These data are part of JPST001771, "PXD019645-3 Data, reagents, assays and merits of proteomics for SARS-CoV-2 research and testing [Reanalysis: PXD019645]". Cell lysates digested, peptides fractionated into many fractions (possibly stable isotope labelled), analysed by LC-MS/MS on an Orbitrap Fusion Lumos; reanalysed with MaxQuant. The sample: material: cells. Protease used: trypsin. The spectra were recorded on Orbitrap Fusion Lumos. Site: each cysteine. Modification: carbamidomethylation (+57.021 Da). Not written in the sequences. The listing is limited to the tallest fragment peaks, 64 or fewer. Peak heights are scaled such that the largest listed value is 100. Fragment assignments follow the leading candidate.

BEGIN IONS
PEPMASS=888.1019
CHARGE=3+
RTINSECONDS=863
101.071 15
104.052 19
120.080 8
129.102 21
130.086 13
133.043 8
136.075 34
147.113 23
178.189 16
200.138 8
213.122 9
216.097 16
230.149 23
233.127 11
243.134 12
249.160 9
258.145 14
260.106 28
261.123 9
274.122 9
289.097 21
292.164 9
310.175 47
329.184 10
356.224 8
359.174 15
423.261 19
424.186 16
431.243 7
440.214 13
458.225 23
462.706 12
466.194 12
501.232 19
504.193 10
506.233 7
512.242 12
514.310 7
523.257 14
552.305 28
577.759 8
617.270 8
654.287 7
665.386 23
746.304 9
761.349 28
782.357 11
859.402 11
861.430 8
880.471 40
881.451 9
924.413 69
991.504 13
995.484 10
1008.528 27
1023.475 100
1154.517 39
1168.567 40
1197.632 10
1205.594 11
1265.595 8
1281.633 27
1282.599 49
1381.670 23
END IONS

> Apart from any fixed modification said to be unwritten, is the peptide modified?
No modifications to list.

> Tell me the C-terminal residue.
K (lysine).

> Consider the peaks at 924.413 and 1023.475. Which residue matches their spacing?
Observed 99.062, residue mass 99.068, matched to valine (V).

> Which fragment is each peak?
b8 at 1023.48, b7 at 924.41, b10 at 1282.60, y2 at 310.18, y7 at 880.47, y9 at 1168.57, b9 at 1154.52, imm. Y at 136.08, internal-MQ at 260.11, y4 at 552.31, b6 at 761.35, y8 at 1008.53, y10 at 1281.63, internal-SQLE at 458.23, a2 at 230.15, y1 at 147.11, y5 at 665.39, b11 at 1381.67, internal-CQ at 289.10, y1-18 at 129.10, y3 at 423.26, imm. M at 104.05, b4 at 501.23, internal-QS at 216.10, internal-PYY at 424.19, imm. Q at 101.07, internal-VMQ at 359.17, internal-PYYV at 523.26, b2 at 258.15, y1-17 at 130.09, y8-17 at 991.50, internal-LE at 243.13, b7(2+) at 462.71, b8(2+) at 512.24, internal-PY-28 at 233.13, internal-PYYVMQ at 782.36, internal-SQL at 329.18, a8 at 995.48, internal-IC at 274.12, y2-18 at 292.16, internal-PY at 261.12, imm. C(cam) at 133.04, b9(2+) at 577.76, y14-17(2+) at 861.43

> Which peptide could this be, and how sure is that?
KEDQPYYVMQVICQSQLEIYK
How sure: almost certain, 99%

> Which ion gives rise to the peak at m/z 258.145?
The peak at m/z 258.145 is assigned to b2, which represents the first 2 residues (KE), charge 1+.

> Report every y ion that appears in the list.
y1, y2, y3, y4, y5, y7, y8, y9 and y10.

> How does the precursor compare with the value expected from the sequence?
Theoretical m/z = 888.1012, thus error = +0.8 ppm.